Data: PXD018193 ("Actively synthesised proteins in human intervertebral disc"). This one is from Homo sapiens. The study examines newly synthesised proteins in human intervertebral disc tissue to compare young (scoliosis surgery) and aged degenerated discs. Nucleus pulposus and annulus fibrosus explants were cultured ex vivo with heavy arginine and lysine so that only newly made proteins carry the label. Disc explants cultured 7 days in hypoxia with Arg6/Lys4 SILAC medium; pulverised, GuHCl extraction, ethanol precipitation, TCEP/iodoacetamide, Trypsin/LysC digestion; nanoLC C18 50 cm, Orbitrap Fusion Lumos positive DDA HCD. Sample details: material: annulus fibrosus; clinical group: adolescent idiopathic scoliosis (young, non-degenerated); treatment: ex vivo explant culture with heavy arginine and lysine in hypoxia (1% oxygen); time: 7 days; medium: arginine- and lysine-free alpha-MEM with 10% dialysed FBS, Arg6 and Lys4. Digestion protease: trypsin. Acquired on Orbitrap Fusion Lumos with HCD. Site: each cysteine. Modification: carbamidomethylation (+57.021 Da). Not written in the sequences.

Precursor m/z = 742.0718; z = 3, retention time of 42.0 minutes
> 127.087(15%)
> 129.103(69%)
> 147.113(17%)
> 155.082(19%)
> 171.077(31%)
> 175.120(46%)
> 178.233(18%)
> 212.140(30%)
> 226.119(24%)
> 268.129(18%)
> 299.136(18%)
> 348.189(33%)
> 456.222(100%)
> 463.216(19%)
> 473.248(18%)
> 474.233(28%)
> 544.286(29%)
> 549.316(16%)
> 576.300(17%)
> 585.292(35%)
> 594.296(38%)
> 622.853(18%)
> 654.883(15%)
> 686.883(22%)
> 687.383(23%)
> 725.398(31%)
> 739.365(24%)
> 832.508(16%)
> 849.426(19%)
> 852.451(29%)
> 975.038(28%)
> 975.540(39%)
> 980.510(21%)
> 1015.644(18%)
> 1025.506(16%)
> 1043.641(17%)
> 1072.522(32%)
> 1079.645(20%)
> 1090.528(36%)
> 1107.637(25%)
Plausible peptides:
  KM(+15.99)PPRVPTAIHQLYLDSNK	99%
Elemental formula: C99H162N28O28S | Precursor mass error: +4.6 ppm | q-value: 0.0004 | Taxon: Homo sapiens | Order not fixed by the main ion series: K1-M2, P3-I10, S17-N18
Marked peaks: 129.103 = y_1-H2O, 975.540 = y_17(2+)+i, 348.189 = y_3, 212.140 = b_2-CH4SO, 852.451 = y_7, 975.038 = y_17(2+), 1107.637 = b_10, 739.365 = y_6, 687.383 = b_12(2+)+i, 686.883 = b_12(2+), 980.510 = y_8, 1079.645 = a_10, 463.216 = y_4, 622.853 = b_11(2+), 147.113 = y_1, 1043.641 = b_10-CH4SO, 576.300 = y_5